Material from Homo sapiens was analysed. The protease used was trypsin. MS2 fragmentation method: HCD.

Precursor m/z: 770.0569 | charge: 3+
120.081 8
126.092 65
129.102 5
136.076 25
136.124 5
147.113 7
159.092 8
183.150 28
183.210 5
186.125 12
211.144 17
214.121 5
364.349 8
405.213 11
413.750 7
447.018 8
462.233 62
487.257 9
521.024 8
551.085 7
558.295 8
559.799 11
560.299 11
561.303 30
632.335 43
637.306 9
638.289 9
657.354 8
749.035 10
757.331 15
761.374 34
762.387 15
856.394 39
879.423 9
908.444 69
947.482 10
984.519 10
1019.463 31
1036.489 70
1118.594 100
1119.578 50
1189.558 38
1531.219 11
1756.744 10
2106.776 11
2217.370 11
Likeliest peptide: NVADHYGVYK[+43.0058]PLFEAVGGSGGK (strong)
Elemental formula: C104H154N28O32 | Precursor error: +8.9 ppm | Explained intensity: 59% | Protein: V-type proton ATPase subunit d 2 (ATP6V0D2, Q8N8Y2) | Location: 266-287 | Taxon: Homo sapiens
Annotation:
120.081 8 imm. F
126.092 65 none
129.102 5 y1-H2O
136.076 25 imm. Y
136.124 5 none
147.113 7 y1
159.092 8 none
183.150 28 internal-PL-CO
183.210 5 none
186.125 12 a2
211.144 17 internal-PL
214.121 5 b2
364.349 8 none
405.213 11 y5
413.750 7 none
447.018 8 none
462.233 62 y6
487.257 9 internal-PLFE
521.024 8 none
551.085 7 none
558.295 8 internal-PLFEA
559.799 11 y12++
560.299 11 y12++ iso1
561.303 30 y7
632.335 43 y8
637.306 9 none
638.289 9 none
657.354 8 none
749.035 10 none
757.331 15 b7
761.374 34 y9
762.387 15 none
856.394 39 b8
879.423 9 none
908.444 69 y10
947.482 10 none
984.519 10 none
1019.463 31 b9
1036.489 70 none
1118.594 100 y12
1119.578 50 none
1189.558 38 none
1531.219 11 none
1756.744 10 none
2106.776 11 none
2217.370 11 none